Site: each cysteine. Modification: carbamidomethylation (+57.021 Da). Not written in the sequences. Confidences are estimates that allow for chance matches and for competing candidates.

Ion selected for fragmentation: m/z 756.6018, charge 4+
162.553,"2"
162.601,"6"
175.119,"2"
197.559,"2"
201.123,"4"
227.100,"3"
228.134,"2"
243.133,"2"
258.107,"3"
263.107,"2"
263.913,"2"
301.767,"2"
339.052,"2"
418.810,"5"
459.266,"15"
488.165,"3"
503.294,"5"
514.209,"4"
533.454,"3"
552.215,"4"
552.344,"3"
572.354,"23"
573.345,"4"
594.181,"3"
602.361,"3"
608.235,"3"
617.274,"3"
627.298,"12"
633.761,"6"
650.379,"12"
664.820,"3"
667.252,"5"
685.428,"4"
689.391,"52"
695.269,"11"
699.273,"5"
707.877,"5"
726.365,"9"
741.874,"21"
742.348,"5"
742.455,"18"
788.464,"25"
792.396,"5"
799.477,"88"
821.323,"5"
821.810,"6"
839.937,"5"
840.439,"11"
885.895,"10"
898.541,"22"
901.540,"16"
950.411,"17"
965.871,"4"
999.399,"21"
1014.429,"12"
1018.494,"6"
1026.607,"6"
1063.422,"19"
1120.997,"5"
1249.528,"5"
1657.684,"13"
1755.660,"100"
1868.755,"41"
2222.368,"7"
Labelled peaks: 175.119 (y1+), 459.266 (y4+), 572.354 (y5+), 685.428 (y6+), 742.455 (y7+), 799.477 (y8+), 898.541 (y9+), 1026.607 (y10+), 552.215 (b4+), 667.252 (b5+), 633.761 (b10++), 699.273 (b11++), 821.323 (b13++), 1755.660 (b14+), 1868.755 (b15+), 999.399 (b16++), 1063.422 (b17++), 1657.684 (b14-H3PO4+), 885.895 (b15-H3PO4++), 950.411 (b16-H3PO4++), 1014.429 (b17-H3PO4++), 1120.997 (b20-H3PO4++), 228.134 (internal NL), 243.133 (internal LE), 258.107 (internal EQ)
Candidate peptides:
* RVT[Phospho]DDARENEMDENLEQVGGIIGNLR (99%)
Mods: phosphorylation on T3 | Chemical formula: C119H200N39O49PS | Calculated mass: 3022.3815 Da | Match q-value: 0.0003

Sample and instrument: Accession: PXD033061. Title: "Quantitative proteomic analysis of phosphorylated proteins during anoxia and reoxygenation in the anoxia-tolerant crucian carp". The analysed material came from Carassius carassius. Experimental condition: material: brain; extract: phosphopeptides (TiO2 enrichment). Digest: trypsin. Spectrometer: Q Exactive.